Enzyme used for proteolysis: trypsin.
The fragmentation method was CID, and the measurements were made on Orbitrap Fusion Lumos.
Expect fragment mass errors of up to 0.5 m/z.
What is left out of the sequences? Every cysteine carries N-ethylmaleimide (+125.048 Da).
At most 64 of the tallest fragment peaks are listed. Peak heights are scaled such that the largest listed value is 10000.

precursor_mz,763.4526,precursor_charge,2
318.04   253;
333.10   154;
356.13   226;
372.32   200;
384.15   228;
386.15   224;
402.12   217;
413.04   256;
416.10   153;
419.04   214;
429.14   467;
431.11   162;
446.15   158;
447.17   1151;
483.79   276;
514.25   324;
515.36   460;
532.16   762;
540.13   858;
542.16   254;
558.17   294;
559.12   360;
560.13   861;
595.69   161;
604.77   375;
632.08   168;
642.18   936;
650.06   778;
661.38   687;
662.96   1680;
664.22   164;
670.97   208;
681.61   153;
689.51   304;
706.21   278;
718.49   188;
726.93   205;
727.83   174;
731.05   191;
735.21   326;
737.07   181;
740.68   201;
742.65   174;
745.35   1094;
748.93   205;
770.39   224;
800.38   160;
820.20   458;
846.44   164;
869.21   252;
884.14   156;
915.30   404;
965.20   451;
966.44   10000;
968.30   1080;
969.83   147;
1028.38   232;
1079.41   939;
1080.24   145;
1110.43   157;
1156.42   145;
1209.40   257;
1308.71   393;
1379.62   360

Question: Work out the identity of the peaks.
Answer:
y9	966.44
b4	447.17
y10	1079.41
y6	642.18
b5	560.13
y10++	540.13
a5	532.16
y12++	661.38
b4-H2O	429.14
b12	1308.71
y11++	604.77
b13	1379.62
y9++	483.79
b11	1209.40
b5-H2O	542.16
b3	318.04
y7	770.39
a4	419.04
b10	1110.43
y4	416.10
y10 13C	1080.24

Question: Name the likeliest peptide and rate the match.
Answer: {"FGIEIPVKPEVVAK": 0.99}

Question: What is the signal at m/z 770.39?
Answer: m/z 770.39 is assigned as y7, that is, the last 7 residues (KPEVVAK), charge 1+.

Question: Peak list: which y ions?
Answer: y4, y6, y7, y9, y10, y11 and y12.

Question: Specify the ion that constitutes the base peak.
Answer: Assignment for m/z 966.44: y9, i.e. the last 9 residues (PVKPEVVAK), charge 1+.